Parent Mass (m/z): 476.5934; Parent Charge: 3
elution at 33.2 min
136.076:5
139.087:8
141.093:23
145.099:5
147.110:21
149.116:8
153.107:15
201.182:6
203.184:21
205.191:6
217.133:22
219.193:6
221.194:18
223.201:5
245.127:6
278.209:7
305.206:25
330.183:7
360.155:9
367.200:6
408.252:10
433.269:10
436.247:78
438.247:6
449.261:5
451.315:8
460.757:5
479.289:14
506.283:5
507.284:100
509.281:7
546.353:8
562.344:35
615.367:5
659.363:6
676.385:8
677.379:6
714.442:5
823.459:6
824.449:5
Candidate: [iTRAQ8plex]-MAPFDQ[Ammonia-loss]K[iTRAQ8plex] 0.40
Peaks accounted for: y1 at 451.315, y2 at 562.344, y3 at 677.379, y4 at 824.449, b1 at 436.247, b2 at 507.284, y3-H2O at 659.363, y3-H2O^2 at 330.183, a1 at 408.252, a2 at 479.289, internal PF-CO at 217.133, internal PF at 245.127, internal PFD at 360.155

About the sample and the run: The sample comes from Penaeus vannamei. Conditions of this sample: material: hepatopancreas; treatment: white spot syndrome virus infection; time: 12 h post infection. Digestion was done with trypsin. The peptides were measured on Q Exactive HF.